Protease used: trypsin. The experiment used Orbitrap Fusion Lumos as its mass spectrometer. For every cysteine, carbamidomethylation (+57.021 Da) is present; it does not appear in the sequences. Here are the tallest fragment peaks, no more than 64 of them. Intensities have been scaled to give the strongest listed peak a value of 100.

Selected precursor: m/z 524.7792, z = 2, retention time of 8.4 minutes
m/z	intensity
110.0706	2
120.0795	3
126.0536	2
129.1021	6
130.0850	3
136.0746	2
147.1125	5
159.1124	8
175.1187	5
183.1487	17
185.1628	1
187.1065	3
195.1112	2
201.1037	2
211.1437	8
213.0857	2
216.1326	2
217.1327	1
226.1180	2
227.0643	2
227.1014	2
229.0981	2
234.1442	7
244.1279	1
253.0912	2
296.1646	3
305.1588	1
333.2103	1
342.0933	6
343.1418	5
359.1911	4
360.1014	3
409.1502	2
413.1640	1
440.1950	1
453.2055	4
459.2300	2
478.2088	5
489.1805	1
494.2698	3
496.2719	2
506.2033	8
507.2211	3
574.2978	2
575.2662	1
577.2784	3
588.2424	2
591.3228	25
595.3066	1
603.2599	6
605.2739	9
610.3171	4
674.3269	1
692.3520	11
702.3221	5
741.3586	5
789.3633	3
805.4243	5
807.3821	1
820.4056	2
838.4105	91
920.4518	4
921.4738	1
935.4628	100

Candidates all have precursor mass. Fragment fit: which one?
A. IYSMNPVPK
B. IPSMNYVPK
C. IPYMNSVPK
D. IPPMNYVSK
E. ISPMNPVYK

D, that is, IPPMNYVSK. b and y ions with a match: 2 for A, 4 for B, 4 for C, 9 for D and 2 for E.

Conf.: high
Interpreted peaks: 129.10: y1-H2O, 130.09: y1-NH3, 136.07: Imm-Y, 147.11: y1, 159.11: internal VS-CO, 183.15: a2, 187.11: internal VS, 195.11: internal PP, 201.10: internal PM-CO, 211.14: b2, 216.13: y2-H2O, 229.10: internal PM, 234.14: y2, 333.21: y3, 343.14: internal PMN, 409.15: internal MNY, 440.20: internal PPMN, 459.23: y8-H2O++, 496.27: y4, 506.20: internal PMNY, 603.26: internal PPMNY, 605.27: internal PMNYV, 610.32: y5, 702.32: internal PPMNYV, 741.36: y6, 820.41: y7-H2O, 838.41: y7, 935.46: y8